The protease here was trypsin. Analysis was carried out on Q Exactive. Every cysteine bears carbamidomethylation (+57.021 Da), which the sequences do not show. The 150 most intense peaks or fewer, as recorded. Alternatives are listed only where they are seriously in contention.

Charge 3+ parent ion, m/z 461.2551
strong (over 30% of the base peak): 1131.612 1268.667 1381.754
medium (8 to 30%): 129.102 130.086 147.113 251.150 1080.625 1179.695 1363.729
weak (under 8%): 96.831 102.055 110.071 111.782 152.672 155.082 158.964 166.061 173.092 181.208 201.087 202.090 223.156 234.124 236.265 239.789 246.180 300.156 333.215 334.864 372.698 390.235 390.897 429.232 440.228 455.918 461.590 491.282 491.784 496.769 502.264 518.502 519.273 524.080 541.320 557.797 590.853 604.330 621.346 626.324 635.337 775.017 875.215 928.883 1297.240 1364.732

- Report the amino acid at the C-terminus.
  K (lysine).

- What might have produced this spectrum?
  LHVRDNKEGSVK 0.99

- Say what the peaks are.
  y1 = 147.113, y2 = 246.180, y3 = 333.215, y4 = 390.235, y5 = 519.273, y10 = 1131.612, y11 = 1268.667, b2 = 251.150, b5 = 621.346, b8++ = 496.769, y1-H2O = 129.102, y1-NH3 = 130.086, y7-NH3++ = 372.698, y10-NH3++ = 557.797, y11-NH3++ = 626.324, a2 = 223.156, precursor = 1381.754, E immonium = 102.055, H immonium = 110.071

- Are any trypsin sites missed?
  2, on the C-terminal side of R4 and K7.

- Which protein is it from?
  Osmotically-inducible protein Y (osmY, A0A0F6BBA5, Salmonella typhimurium), residues 123 to 134; the same sequence is also encoded elsewhere (other genes: 3).

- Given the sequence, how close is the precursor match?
  The calculated m/z comes out at 461.2564, for an error of -2.8 ppm.

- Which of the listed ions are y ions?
  y1, y2, y3, y4, y5, y10 and y11.